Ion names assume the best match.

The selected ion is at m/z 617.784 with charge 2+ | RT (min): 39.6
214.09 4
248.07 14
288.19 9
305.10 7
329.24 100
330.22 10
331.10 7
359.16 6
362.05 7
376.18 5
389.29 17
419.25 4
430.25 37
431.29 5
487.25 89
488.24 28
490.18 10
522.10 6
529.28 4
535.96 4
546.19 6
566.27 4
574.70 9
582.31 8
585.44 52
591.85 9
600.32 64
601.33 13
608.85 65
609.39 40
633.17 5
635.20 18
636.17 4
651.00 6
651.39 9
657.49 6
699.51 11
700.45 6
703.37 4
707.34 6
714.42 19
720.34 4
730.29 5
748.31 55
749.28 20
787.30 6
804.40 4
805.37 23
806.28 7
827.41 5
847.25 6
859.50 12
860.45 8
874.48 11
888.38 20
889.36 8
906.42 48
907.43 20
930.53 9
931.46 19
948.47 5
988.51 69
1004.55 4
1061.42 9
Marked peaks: [(329.24, "y3+"), (430.25, "y4+"), (487.25, "y5+"), (600.32, "y6+"), (699.51, "y7+"), (859.50, "y8+"), (930.53, "y9+"), (305.10, "b3+"), (376.18, "b4+"), (635.20, "b6+"), (748.31, "b7+"), (805.37, "b8+"), (906.42, "b9+"), (214.09, "y2-H2O+"), (582.31, "y6-H2O+"), (359.16, "b4-NH3+"), (730.29, "b7-H2O+"), (787.30, "b8-H2O+"), (888.38, "b9-H2O+"), (720.34, "a7+"), (608.85, "precursor-H2O++"), (431.29, "y4+ iso1"), (488.24, "y5+ iso1"), (601.33, "y6+ iso1"), (636.17, "b6+ iso1"), (700.45, "y7+ iso1"), (749.28, "b7+ iso1"), (806.28, "b8+ iso1"), (860.45, "y8+ iso1"), (889.36, "b9-H2O+ iso1"), (907.43, "b9+ iso1")]
Best hit: SGC[Carbamidomethyl]AC[Carbamidomethyl]VIGTPGR 0.99
Modified residues: carbamidomethylation on C3 and carbamidomethylation on C5 | Theoretical neutral mass: 1233.5594 Da | Explained intensity: 64% | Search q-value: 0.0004 | Protein: RNA helicase (AB1Y20_023078, A0AB34JG25) | Organism: Prymnesium parvum | Observed mass: 1233.553 Da | Order not fixed by the main ion series: S1-C3, P10-R12

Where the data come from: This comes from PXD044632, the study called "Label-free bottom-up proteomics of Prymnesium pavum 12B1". The sample material stems from Prymnesium parvum. Sample details: strain: 12B1; material: lyophilized cell pellet; extract: tryptic peptides (urea/SDS lysate). Peptides were produced with trypsin as the protease. Tandem mass spectra were obtained on Orbitrap Fusion by means of CID fragmentation. Fragments were measured at unit resolution, so match them within 0.5 m/z.